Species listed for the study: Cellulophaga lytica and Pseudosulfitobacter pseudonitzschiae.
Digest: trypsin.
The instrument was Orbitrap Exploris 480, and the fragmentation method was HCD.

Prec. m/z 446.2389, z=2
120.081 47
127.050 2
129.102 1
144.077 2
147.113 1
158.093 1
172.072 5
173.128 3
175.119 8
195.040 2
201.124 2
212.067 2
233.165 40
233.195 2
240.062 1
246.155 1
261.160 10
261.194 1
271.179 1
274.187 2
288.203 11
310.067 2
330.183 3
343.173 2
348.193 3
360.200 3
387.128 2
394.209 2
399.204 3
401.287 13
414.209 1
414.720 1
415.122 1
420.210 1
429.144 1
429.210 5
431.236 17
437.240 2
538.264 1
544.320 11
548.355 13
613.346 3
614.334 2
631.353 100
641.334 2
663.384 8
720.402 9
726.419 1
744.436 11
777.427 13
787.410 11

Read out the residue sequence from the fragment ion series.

For precursor m/z 446.2389 and charge 2+: neutral mass 890.463 Da.

The y series is read from the C-terminus and starts from water plus a proton (19.018):
y1 175.119: +156.101 = R
y2 288.203: +113.084 = L/I
y3 401.287: +113.084 = L/I
y4 548.355: +147.068 = F
y5 663.384: +115.029 = D
y6 720.402: +57.018 = G
y7 777.427: +57.025 = G
Delta (MH+ - last y): 114.04 = N

With a calculated mass of 890.461 Da, NGGDFILR is the matched peptide. The masses do not tell L from I, so that choice is not read from the ladders.

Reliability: 99%
Marked peaks: [(120.081, "immonium F"), (144.077, "a2"), (158.093, "y1-NH3"), (172.072, "b2"), (175.119, "y1"), (212.067, "b3-NH3"), (271.179, "y2-NH3"), (288.203, "y2"), (401.287, "y3"), (548.355, "y4"), (663.384, "y5"), (720.402, "y6"), (777.427, "y7")]
Probably mixed in: FLSLANAR [z=2] - y2 246.155, b2 261.160, b3 348.193, y3 360.200, y4 431.236, y5 544.320, y6 631.353, y7 744.436